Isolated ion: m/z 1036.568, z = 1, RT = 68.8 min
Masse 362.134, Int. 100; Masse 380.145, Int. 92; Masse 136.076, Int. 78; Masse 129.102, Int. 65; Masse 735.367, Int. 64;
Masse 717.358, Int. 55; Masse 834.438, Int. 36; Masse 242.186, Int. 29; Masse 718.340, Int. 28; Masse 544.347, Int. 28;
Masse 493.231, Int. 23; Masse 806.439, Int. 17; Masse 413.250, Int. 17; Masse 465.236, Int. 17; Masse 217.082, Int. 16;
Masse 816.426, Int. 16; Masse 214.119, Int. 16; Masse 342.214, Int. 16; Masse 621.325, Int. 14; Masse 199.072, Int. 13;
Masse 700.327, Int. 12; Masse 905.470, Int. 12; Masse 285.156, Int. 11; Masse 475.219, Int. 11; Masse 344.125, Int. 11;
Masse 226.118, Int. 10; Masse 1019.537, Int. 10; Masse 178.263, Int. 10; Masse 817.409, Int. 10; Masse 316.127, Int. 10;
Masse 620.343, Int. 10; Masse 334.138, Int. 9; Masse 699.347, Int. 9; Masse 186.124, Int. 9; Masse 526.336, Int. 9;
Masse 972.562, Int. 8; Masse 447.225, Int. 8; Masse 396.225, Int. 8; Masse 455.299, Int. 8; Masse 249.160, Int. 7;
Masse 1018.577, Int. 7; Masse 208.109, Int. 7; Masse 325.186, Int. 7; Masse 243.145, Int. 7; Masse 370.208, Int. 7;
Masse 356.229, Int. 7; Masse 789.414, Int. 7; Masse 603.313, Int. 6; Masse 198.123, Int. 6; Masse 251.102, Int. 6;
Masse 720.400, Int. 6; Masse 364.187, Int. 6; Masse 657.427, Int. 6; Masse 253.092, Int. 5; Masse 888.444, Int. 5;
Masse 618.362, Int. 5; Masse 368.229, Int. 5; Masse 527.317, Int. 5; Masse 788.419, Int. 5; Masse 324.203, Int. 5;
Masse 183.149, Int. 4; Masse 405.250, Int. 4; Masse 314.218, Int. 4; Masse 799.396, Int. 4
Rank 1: ESYLKNVAL 99%
Modifications: none; Formula: C47H77N11O15; Share of listed intensity explained: 64%; Bond coverage: 7 of 8; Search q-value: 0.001
Fragment assignments:
  544.347 y5
  657.427 y6
  217.082 b2
  380.145 b3
  493.231 b4
  621.325 b5
  735.367 b6
  834.438 b7
  905.470 b8
  527.317 y5-NH3
  475.219 b4-H2O
  603.313 b5-H2O
  717.358 b6-H2O
  718.340 b6-NH3
  816.426 b7-H2O
  817.409 b7-NH3
  888.444 b8-NH3
  465.236 a4
  806.439 a7
  1019.537 precursor-NH3
  186.124 int NV-CO
  214.119 int NV
  242.186 int LK
  243.145 int KN
  251.102 int SY
  285.156 int NVA
  342.214 int KNV
  356.229 int LKN
  364.187 int SYL
  405.250 int YLK
  413.250 int KNVA
  455.299 int LKNV
  136.076 immonium Y

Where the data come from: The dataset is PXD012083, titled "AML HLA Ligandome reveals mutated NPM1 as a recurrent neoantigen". The sample derives from Homo sapiens. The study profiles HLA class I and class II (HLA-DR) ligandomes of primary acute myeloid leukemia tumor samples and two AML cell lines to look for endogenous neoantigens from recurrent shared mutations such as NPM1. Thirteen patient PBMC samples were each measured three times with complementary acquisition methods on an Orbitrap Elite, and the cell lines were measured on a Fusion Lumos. Sample conditions: clinical group: acute myeloid leukemia; extract: HLA-bound peptides (immunoprecipitation). Data were acquired on peptides that had not been treated with a protease. The data were collected using HCD fragmentation.